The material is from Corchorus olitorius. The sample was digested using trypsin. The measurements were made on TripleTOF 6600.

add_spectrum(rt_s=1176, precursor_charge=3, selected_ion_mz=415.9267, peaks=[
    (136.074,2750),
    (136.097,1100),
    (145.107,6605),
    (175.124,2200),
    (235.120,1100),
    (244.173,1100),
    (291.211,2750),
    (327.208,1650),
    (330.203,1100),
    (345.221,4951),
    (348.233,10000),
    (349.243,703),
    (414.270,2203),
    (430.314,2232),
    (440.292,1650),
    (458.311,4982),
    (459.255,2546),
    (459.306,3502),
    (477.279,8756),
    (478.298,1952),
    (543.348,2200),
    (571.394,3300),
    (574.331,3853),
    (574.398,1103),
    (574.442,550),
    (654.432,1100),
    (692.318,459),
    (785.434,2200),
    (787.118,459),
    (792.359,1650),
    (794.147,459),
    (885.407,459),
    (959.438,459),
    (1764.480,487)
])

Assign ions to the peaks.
{"291.21": "y(1)", "348.23": "y(2)", "477.28": "y(3)", "574.33": "y(4)", "244.17": "b(1)", "345.22": "b(2)", "458.31": "b(3)", "571.39": "b(4)", "327.21": "b(2)-H2O", "440.29": "b(3)-H2O", "654.43": "b(5)-H2O", "430.31": "a(3)", "145.11": "cleaved tag"}

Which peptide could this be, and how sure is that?
[iTRAQ4plex]-VTLITPEGK[iTRAQ4plex]
Certainty: 99%
Other contenders: none in contention